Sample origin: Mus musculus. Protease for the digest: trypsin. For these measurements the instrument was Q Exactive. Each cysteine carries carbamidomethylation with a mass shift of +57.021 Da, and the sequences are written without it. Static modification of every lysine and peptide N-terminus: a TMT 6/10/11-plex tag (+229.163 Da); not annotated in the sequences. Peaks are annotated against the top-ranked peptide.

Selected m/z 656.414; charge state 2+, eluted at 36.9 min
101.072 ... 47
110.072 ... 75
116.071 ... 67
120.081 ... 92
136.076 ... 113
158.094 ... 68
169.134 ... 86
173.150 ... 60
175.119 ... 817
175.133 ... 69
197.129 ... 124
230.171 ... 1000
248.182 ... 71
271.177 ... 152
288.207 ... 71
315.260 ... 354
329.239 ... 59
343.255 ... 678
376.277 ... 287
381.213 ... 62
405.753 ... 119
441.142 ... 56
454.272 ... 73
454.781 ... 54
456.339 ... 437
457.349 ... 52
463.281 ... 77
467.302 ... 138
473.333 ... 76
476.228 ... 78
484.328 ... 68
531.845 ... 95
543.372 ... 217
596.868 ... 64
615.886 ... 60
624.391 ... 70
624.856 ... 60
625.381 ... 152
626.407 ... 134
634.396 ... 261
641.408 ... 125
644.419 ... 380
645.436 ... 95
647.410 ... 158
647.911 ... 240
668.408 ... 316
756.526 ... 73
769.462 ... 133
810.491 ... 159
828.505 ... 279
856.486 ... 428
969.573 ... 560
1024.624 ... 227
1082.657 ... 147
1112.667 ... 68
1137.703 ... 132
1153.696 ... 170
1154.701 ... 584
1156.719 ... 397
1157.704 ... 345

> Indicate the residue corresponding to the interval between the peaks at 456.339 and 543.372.
Observed difference: 87.033. Matching residue: serine (S). Residue mass: 87.032.

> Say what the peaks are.
175.119,y1
288.207,y2
484.328,y4
668.408,y6
769.462,y7
856.486,y8
969.573,y9
343.255,b1
456.339,b2
543.372,b3
644.419,b4
828.505,b6
1024.624,b8
1137.703,b9
158.094,y1-NH3
271.177,y2-NH3
467.302,y4-NH3
626.407,b4-H2O
810.491,b6-H2O
315.260,a1
647.410,prec-H2O++
169.134,int. PV-CO
197.129,int. PV
381.213,int. PSPV
230.171,intact tag
647.911,prec-H2O++ isotope

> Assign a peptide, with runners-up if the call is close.
LLSTPSPVIR (confidence 99%)

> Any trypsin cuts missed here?
Missed cleavages: none.

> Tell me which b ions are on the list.
b1, b2, b3, b4, b6, b8 and b9.